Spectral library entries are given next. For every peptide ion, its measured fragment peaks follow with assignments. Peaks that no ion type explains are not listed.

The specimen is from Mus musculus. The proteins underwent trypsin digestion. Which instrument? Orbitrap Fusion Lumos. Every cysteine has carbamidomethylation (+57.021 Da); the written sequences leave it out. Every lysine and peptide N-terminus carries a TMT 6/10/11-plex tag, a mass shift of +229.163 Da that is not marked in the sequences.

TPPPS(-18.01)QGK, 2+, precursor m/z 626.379
- 167.118 0.12 = PP-CO internal
- 195.113 0.24 = PP internal
- 230.170 1.00 = intact tag
- 303.223 0.40 = a1
- 331.218 0.38 = b1
- 364.219 0.07 = y5 2+
- 376.276 0.18 = y1
- 392.193 0.05 = PPS(-18.01)Q internal
- 412.745 0.60 = y6 2+
- 433.297 0.18 = y2
- 461.272 0.13 = y7 2+
- 561.355 0.12 = y3
- 613.352 0.12 = y4-NH3
- 622.377 0.06 = b4
- 630.378 0.82 = y4
- 727.430 0.32 = y5
- 806.474 0.05 = y6-H2O
- 824.484 0.35 = y6
- 921.535 0.36 = y7
Estimated confidence: strong, 90%

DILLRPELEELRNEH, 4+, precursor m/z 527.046
- 156.077 1.00 = y1
- 199.108 0.19 = PE-CO internal
- 227.103 0.19 = PE internal
- 230.171 0.30 = intact tag
- 267.109 0.10 = y2-H2O
- 334.678 0.28 = y5 2+
- 345.198 0.41 = b1
- 399.163 0.07 = y3
- 420.780 0.24 = b5 2+
- 430.287 0.16 = a2
- 458.282 0.51 = b2
- 513.279 0.13 = ELRN internal
- 533.828 0.66 = b7 2+
- 569.674 0.08 = b12 3+
- 571.366 0.58 = b3
- 590.370 0.20 = b8 2+
- 607.689 0.07 = b13 3+
- 650.700 0.11 = b14 3+
- 651.035 0.20 = b14 3+ iso1
- 654.891 0.32 = b9 2+
- 668.349 0.10 = y5
- 684.450 0.11 = b4
- 719.412 0.33 = b10 2+
- 719.914 0.36 = b10 2+ iso1
- 797.394 0.07 = y6
- 823.523 0.11 = b5-NH3
- 824.445 0.12 = y13 2+
- 824.948 0.13 = y13 2+ iso1
- 926.431 0.10 = y7
- 1039.518 0.07 = y8
Estimated confidence: very strong, 99%

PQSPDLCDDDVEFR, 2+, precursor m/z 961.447
- 120.081 0.20 = Imm-F
- 133.043 0.07 = Imm-C(cam)
- 158.092 0.25 = y1-NH3
- 175.119 0.48 = y1
- 213.087 0.13 = PD internal
- 215.103 0.05 = DV internal
- 229.119 0.06 = DL internal
- 230.170 1.00 = intact tag
- 274.122 0.05 = LC internal
- 276.065 0.07 = CD internal
- 300.119 0.05 = SPD internal
- 305.161 0.27 = y2-NH3
- 313.151 0.05 = QSP internal
- 322.188 0.72 = y2
- 326.172 0.04 = PDL internal
- 330.130 0.03 = DDV internal
- 344.146 0.06 = DVE internal
- 346.088 0.04 = DDD internal
- 391.092 0.08 = CDD internal
- 427.287 0.25 = a2
- 451.230 0.05 = y3
- 455.282 0.42 = b2
- 506.119 0.09 = CDDD internal
- 514.319 0.21 = a3
- 533.273 0.04 = y4-NH3
- 542.314 0.28 = b3
- 550.299 0.58 = y4
- 601.228 0.06 = PDLCD internal
- 665.326 0.38 = y5
- 754.394 0.48 = b5
- 780.353 0.24 = y6
- 867.479 0.15 = b6
- 895.379 0.05 = y7
- 1055.409 0.04 = y8
- 1142.536 0.06 = b8
- 1168.493 0.23 = y9
- 1257.572 0.03 = b9
- 1258.570 0.03 = b9 iso1
- 1372.588 0.12 = b10
- 1380.574 0.07 = y11
Estimated confidence: very strong, 99%

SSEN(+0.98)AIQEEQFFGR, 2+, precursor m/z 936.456
- 120.081 0.46 = Imm-F
- 175.119 0.38 = y1
- 230.170 1.00 = intact tag
- 232.141 0.39 = y2
- 258.109 0.29 = QE internal
- 648.305 0.96 = b4
- 654.337 0.36 = y5
- 719.341 0.94 = b5
- 783.378 0.39 = y6
- 832.427 0.47 = b6
- 1023.450 0.29 = y8-NH3
- 1224.596 0.55 = y10
Estimated confidence: very strong, 98%

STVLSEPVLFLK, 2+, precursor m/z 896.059
- 120.081 0.12 = Imm-F
- 169.134 0.13 = PV-CO internal
- 173.129 0.03 = TV-CO internal
- 197.129 0.17 = PV internal
- 201.124 0.06 = TV internal
- 227.103 0.03 = EP internal
- 230.171 1.00 = intact tag
- 233.165 0.05 = LF-CO internal
- 261.160 0.03 = LF internal
- 289.208 0.08 = a1
- 310.213 0.14 = PVL internal
- 314.135 0.03 = SEP internal
- 317.203 0.26 = b1
- 376.277 0.48 = y1
- 390.256 0.13 = a2
- 400.240 0.08 = b2-H2O
- 418.251 0.45 = b2
- 457.281 0.05 = PVLF internal
- 489.324 0.23 = a3
- 489.361 0.26 = y2
- 499.308 0.07 = b3-H2O
- 517.319 0.56 = b3
- 602.408 0.09 = a4
- 630.403 0.34 = b4
- 636.429 0.27 = y3
- 689.441 0.06 = a5
- 699.425 0.12 = b5-H2O
- 717.435 0.29 = b5
- 749.512 0.17 = y4
- 818.483 0.12 = a6
- 828.466 0.11 = b6-H2O
- 846.477 0.33 = b6
- 943.530 0.06 = b7
- 945.634 0.24 = y6
- 1014.601 0.04 = a8
- 1042.599 0.12 = b8
- 1155.678 0.05 = b9
- 1161.710 0.04 = y8
- 1274.791 0.03 = y9
Estimated confidence: very strong, 99%